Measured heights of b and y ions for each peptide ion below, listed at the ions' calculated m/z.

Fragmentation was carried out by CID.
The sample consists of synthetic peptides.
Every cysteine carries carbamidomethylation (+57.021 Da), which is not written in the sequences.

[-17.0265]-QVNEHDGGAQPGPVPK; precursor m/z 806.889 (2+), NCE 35
244.166 15 y(2)
325.151 2 b(3)
440.287 3 y(4)
454.193 3 b(4)
497.308 4 y(5)
580.296 24 y(12)^2+
591.252 25 b(5)
594.361 88 y(6)
635.776 5 b(13)^2+
644.818 2 y(13)^2+
701.839 7 y(14)^2+
706.279 47 b(6)
722.420 7 y(7)
733.837 2 b(15)^2+
763.301 11 b(7)
793.457 8 y(8)
820.322 7 b(8)
850.478 9 y(9)
891.359 27 b(9)
907.500 47 y(10)
1019.418 100 b(10)
1022.527 53 y(11)
1116.470 1 b(11)
1159.585 10 y(12)
1173.492 11 b(12)
1270.545 2 b(13)
1369.613 69 b(14)
1402.671 1 y(14)

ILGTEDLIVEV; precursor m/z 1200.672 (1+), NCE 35
385.245 1 b(4)
514.287 3 b(5)
572.365 2 y(5)
629.314 14 b(6)
687.392 2 y(6)
742.398 37 b(7)
855.482 66 b(8)
917.483 1 y(8)
954.551 59 b(9)
974.504 2 y(9)
1083.593 100 b(10)

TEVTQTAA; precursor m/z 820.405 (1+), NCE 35
330.166 6 b(3)
390.198 4 y(4)
431.214 6 b(4)
491.246 10 y(5)
559.272 17 b(5)
590.314 6 y(6)
660.320 33 b(6)
731.357 100 b(7)

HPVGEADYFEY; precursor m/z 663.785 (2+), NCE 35
235.119 1 b(2)
311.124 7 y(2)
334.187 1 b(3)
435.193 4 b(8)^2+
458.192 10 y(3)
508.727 20 b(9)^2+
520.251 3 b(5)
573.249 100 b(10)^2+
591.289 4 b(6)
621.255 4 y(4)
706.315 6 b(7)
736.282 2 y(5)
807.320 1 y(6)
869.379 27 b(8)
993.384 1 y(8)
1016.447 34 b(9)
1145.490 39 b(10)